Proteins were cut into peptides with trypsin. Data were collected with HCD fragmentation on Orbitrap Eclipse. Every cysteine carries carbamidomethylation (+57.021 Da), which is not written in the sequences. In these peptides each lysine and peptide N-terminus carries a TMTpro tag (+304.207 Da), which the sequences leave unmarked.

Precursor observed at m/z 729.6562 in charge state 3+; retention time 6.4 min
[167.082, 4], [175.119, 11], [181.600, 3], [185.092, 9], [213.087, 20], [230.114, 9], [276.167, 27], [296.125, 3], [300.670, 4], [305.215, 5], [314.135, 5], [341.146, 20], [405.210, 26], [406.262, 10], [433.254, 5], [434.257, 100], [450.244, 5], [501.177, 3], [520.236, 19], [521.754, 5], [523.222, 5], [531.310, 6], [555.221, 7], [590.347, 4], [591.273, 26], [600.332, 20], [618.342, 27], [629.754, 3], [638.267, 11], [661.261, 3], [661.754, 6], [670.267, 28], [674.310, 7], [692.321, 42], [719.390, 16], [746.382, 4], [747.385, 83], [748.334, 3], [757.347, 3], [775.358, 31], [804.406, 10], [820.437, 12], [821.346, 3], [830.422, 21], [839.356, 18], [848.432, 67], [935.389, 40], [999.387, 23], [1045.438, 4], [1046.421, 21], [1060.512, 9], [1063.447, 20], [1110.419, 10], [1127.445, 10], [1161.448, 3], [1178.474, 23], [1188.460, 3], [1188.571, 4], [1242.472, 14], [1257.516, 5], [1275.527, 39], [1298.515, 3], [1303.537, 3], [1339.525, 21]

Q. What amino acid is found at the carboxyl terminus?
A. It is arginine (R).

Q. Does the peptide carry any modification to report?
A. Yes. On the peptide: oxidation on M10.

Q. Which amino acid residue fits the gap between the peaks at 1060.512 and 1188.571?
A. The gap equals 128.059 and corresponds to glutamine (Q), which has a residue mass of 128.059.

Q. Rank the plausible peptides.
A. EPSETPDQCM[Oxidation]TADETR
Est. probability: 99%

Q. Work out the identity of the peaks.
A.
mz,ion
434.257,b1
747.385,b4
848.432,b5
692.321,y6
935.389,y8-CH4SO
1275.527,y11-CH4SO
775.358,y7-CH4SO
670.267,y11²⁺
618.342,b3
276.167,y2
405.210,y3
591.273,y5
999.387,y8
1178.474,y10-CH4SO
830.422,b5-H2O
1339.525,y11
341.146,int. PDQ
213.087,int. PD
600.332,b3-H2O
1063.447,y9-CH4SO
520.236,y4
839.356,y7
719.390,a4
1242.472,y10
820.437,a5
638.267,y11-CH4SO²⁺
175.119,y1
1110.419,y9-NH3
406.262,a1
1127.445,y9
1060.512,b7
185.092,int. PS
674.310,y6-H2O
555.221,y9-H2O²⁺
661.754,y11-NH3²⁺
531.310,b2
314.135,int. PSE
305.215,cleaved tag
590.347,a3
167.082,int. PS-H2O
1188.571,b8
661.261,y11-H2O²⁺
821.346,y7-H2O
296.125,int. PSE-H2O
501.177,int. PDQC

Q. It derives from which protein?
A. CD44 antigen (Cd44, P15379), residues 752 to 767.

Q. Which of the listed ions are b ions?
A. b1, b2, b3, b4, b5, b7 and b8.

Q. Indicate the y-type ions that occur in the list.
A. y1, y2, y3, y4, y5, y6, y7, y8, y9, y10 and y11.